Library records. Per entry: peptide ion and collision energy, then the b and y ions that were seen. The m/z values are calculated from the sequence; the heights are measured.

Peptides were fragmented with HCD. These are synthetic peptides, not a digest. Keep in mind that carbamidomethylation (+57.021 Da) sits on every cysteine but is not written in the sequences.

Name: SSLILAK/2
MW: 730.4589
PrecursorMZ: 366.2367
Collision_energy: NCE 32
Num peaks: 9
147.11 500 y1
175.07 360 b2
218.15 999 y2
288.16 70 b3
331.23 849 y3
401.24 10 b4
444.32 619 y4
557.40 440 y5
644.43 180 y6

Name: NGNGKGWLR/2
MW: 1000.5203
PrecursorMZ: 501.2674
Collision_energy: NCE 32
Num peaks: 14
172.07 260 b2
175.12 450 y1
286.11 120 b3
288.20 170 y2
343.14 90 b4
415.74 250 y7²⁺
444.25 579 y8²⁺
474.28 140 y3
531.30 999 y4
659.40 140 y5
716.42 490 y6
827.42 60 b8
830.46 120 y7
887.48 110 y8

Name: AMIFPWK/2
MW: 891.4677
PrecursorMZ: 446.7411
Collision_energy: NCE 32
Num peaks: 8
147.11 60 y1
203.08 280 b2
316.17 50 b3
333.19 190 y2
430.24 999 y3
577.31 380 y4
690.40 220 y5
821.44 30 y6